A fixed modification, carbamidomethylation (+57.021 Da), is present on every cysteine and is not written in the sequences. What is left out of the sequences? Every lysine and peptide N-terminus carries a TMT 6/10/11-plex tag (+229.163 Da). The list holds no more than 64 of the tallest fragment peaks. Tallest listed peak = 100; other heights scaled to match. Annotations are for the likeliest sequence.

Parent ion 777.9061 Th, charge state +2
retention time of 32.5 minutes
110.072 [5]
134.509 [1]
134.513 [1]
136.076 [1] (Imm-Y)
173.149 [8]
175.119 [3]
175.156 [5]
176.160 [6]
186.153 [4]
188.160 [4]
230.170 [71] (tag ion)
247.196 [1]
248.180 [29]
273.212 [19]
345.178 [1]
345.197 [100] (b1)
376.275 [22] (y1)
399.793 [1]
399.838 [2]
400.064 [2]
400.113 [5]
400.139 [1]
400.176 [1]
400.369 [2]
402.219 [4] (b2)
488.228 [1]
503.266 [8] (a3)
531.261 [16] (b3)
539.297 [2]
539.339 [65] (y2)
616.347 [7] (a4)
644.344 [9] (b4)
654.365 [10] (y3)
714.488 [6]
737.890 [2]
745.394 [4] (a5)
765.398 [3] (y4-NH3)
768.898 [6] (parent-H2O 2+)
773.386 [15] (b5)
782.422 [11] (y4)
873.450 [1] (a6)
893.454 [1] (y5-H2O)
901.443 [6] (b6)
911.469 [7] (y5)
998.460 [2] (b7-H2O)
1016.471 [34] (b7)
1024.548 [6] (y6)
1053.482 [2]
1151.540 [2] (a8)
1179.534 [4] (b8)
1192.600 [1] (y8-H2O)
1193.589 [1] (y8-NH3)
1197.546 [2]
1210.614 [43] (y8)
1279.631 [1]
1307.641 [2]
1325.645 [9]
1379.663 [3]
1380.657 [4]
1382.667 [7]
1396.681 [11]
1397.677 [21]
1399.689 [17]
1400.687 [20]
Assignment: N[Deamidated]GELEQDYK
Match probability: 99%
Runners-up: none
PTMs: deamidation on N1; Precursor mass error: -0.2 ppm; Bonds covered: 8 of 8; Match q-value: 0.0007; Observed mass: 1553.798 Da

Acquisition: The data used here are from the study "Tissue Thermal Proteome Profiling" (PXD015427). The analysed material came from Rattus norvegicus. Thermal proteome profiling is applied to tissues from animals dosed with the histone deacetylase inhibitor panobinostat, and to whole blood, to map proteome-wide thermal stability and organ-specific target and off-target engagement. Samples heated across a temperature range are multiplexed with TMT10 labels, so each run holds several temperature points. The proteins were cleaved with trypsin. The measurements used Q Exactive as the mass spectrometer and HCD for fragmentation.